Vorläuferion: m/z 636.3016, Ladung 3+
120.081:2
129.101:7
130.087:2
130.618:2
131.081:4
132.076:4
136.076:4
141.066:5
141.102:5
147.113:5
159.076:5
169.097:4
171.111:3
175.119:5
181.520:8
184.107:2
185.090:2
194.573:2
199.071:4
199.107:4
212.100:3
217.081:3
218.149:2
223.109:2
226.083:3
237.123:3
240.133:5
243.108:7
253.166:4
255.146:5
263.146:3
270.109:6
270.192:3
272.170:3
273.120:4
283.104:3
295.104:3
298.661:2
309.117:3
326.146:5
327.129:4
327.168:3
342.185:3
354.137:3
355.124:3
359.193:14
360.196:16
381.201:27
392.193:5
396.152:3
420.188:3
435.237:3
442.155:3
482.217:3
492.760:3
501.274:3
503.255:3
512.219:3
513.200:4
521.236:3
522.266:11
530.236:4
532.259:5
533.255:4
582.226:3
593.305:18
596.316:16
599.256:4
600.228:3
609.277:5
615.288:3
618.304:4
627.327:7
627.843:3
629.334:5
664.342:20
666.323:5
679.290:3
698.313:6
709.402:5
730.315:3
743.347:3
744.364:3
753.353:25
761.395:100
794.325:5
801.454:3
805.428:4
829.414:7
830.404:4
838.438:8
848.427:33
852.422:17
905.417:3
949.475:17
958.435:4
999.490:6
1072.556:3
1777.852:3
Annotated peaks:
131.081,a2
136.076,Imm-Y
141.066,b2-H2O
141.102,internal-PA-CO
159.076,b2
169.097,internal-PA
175.119,y1
185.090,internal-SP
199.071,internal-SE-H2O
217.081,internal-SE
240.133,internal-PAA
243.108,internal-NQ
255.146,y2-NH3
270.109,b3-H2O
272.170,y2
273.120,internal-NAS
327.129,b4-H2O
327.168,internal-SPAA
381.201,y7^2+
435.237,y3
442.155,b5-NH3
522.266,y4
593.305,y5
600.228,b7-NH3
664.342,y6
698.313,b8-H2O
744.364,y7-NH3
761.395,y7
848.427,y8
949.475,y9
Interpretation: ASEGNASVNQTSPAASYPR
Match confidence: confident, 99%
Formula: C78H123N25O31
Theoretical neutral mass: 1905.8817 Da
Precursor mass error: +0.7 ppm
Intensity explained: 50%
Protein: FMP27 C-terminal domain-containing protein (TGME49_208830, A0A125YUV5)
Residues: 322-340
Organism: Toxoplasma gondii
Observed mass: 1905.883 Da
Order not fixed by the main ion series: A1-S2, E3-Q10

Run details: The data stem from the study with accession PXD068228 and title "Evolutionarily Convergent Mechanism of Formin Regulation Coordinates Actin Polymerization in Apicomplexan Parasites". The origin of the sample is Toxoplasma gondii ME49. Sample details: strain: ME49; extract: in-gel tryptic digest. Proteolytic enzyme: trypsin. Acquisition instrument: Orbitrap Eclipse.